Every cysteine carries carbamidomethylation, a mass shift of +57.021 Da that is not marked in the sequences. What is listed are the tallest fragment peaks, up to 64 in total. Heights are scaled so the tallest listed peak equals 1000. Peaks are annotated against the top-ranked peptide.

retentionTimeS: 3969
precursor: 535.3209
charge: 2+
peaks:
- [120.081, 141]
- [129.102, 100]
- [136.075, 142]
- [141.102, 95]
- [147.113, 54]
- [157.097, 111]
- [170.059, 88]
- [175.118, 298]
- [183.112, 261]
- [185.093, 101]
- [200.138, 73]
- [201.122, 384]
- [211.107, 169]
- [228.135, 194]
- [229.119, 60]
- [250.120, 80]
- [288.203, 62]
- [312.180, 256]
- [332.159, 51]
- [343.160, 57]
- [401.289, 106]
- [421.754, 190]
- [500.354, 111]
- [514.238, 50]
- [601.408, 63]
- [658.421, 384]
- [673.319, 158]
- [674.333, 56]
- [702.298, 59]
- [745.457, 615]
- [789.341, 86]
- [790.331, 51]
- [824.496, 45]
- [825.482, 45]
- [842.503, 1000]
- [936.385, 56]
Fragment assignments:
157.097	int. PS-CO
175.118	y1
183.112	int. TV-H2O
185.093	int. PS
200.138	a2
201.122	int. TV
211.107	b2-NH3
228.135	b2
288.203	y2
343.160	int. PSGT
401.289	y3
421.754	y8++
500.354	y4
601.408	y5
658.421	y6
745.457	y7
824.496	y8-H2O
825.482	y8-NH3
842.503	y8
Hits:
- INPSGTVLLR	secure
Formula: C47H84N14O14; Monoisotopic mass: 1068.6291 Da; Precursor mass error: -1.8 ppm; Bonds covered: 8 of 9; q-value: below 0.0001; From protein: Alpha-galactosidase (Gla, A6IVG1); Residues: 409-418; Order taken from the database: I1-N2

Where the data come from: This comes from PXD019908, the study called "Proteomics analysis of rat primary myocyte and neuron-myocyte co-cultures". The sample originates from Rattus norvegicus. The protein sample was treated with trypsin for digestion. The instrument was Q Exactive.